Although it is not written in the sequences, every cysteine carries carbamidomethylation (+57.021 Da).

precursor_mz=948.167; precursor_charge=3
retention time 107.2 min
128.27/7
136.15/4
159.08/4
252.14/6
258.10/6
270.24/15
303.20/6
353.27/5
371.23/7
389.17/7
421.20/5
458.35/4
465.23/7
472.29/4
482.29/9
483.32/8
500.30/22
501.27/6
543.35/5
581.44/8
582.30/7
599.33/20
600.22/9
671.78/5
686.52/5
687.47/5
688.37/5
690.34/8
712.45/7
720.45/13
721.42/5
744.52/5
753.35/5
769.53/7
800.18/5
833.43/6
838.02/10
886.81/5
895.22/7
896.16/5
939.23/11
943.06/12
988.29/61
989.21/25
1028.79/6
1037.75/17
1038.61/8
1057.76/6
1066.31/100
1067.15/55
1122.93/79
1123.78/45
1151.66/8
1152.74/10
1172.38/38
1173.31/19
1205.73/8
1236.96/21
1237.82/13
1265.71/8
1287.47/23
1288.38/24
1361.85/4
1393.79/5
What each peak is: 303.20 (y2 +RK); 744.52 (y12^2); 895.22 (y15^2 +DSV); 988.29 (y17^2 +SV); 1037.75 (y18^2 +V); 1066.31 (y19^2 +G); 1122.93 (y20^2 +L); 1172.38 (y21^2 +V); 1236.96 (y22^2 +E); 1287.47 (y23^2 +T); 270.24 (b2 +[+42.0106]-LN); 371.23 (b3 +T); 500.30 (b4 +E); 599.33 (b5 +V); 712.45 (b6 +L); 769.53 (b7 +G); 252.14 (b2-18); 353.27 (b3-18); 482.29 (b4-18); 581.44 (b5-18); 1151.66 (b11-18); 1152.74 (b11-17); 128.27 (a1); 472.29 (a4); 159.08 (imm. W); 600.22 (b5 13C)
Rank 1: [+42.0106]-LNTEVLGVSVDSVFSHLAWVQTDRK
Confidence in the match: very low
Alternative assignments: none close
Measured neutral mass: 2841.479 Da

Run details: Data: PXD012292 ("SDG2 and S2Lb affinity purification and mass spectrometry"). Taxonomy: Arabidopsis thaliana. Affinity purification-mass spectrometry was used to identify proteins interacting with the Arabidopsis histone H3K4 methyltransferase SDG2 and the COMPASS-like subunit S2Lb. Immunoprecipitates from myc-SDG2 and S2Lb-GFP expressing seedlings were compared with wild-type seedling controls across biological replicates. Sample conditions: material: seedlings; time: 10 days old. The digesting enzyme was trypsin. Instrument = Orbitrap Fusion. Fragment tolerance: 0.5 m/z.